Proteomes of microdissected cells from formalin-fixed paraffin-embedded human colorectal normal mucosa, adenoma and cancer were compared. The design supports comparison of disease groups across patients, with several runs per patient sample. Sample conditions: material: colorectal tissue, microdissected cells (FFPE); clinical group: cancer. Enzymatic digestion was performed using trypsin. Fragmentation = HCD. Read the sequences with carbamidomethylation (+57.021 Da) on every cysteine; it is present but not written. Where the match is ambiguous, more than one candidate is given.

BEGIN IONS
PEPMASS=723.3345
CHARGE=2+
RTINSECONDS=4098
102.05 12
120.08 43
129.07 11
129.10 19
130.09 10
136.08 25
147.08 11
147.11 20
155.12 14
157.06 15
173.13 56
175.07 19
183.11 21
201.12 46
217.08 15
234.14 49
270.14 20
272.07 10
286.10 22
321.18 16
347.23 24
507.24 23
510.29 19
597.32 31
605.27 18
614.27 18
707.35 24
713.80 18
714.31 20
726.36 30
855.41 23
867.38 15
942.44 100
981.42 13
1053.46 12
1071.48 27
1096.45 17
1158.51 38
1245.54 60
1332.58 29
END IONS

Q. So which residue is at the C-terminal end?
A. Lysine [K].

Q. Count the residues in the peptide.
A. 13 residues.

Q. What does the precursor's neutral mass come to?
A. From (m/z − 1.00728) × 2 we get 1444.654 Da.

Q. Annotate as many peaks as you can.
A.
* 147.11 = y(1)+ +K
* 234.14 = y(2)+ +S
* 347.23 = y(3)+ +L
* 510.29 = y(4)+ +Y
* 597.32 = y(5)+ +S
* 726.36 = y(6)+ +E
* 855.41 = y(7)+ +E
* 942.44 = y(8)+ +S
* 1071.48 = y(9)+ +E
* 1158.51 = y(10)+ +S
* 1245.54 = y(11)+ +S
* 1332.58 = y(12)+ +S
* 201.12 = b(2)+ +LS
* 129.10 = y(1)-H2O+
* 130.09 = y(1)-NH3+
* 1053.46 = y(9)-H2O+
* 614.27 = y(11)-H2O++
* 183.11 = b(2)-H2O+
* 270.14 = b(3)-H2O+
* 173.13 = a(2)+
* 147.08 = internal-SS-CO
* 157.06 = internal-SS-H2O
* 175.07 = internal-SS
* 217.08 = internal-SE
* 102.05 = immonium E
* 136.08 = immonium Y

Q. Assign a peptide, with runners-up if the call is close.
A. {"LSSSESEESYLSK": "confident, 99%"}

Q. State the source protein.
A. Remodeling and spacing factor 1 (RSF1, Q96T23), residues 1244 to 1256.

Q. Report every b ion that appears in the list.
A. b2.

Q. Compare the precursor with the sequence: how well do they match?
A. The error is -1.7 ppm relative to the theoretical m/z of 723.3357.